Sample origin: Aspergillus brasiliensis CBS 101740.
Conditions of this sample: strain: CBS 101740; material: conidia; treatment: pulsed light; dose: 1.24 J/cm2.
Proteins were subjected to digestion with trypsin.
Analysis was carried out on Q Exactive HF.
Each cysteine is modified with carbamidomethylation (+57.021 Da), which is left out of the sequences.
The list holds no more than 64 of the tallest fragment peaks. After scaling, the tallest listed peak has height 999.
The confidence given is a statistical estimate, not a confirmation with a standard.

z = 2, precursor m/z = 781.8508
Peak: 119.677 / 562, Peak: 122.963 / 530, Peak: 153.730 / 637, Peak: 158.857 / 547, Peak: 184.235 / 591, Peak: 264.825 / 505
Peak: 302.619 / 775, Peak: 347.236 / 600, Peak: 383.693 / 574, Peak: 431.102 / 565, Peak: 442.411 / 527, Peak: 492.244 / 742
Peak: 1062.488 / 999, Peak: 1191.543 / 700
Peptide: GGAGEENEDLVTESR
How sure: low, 60%
Fragment assignments: [(492.244, "y4"), (1062.488, "y9"), (1191.543, "y10 +E")]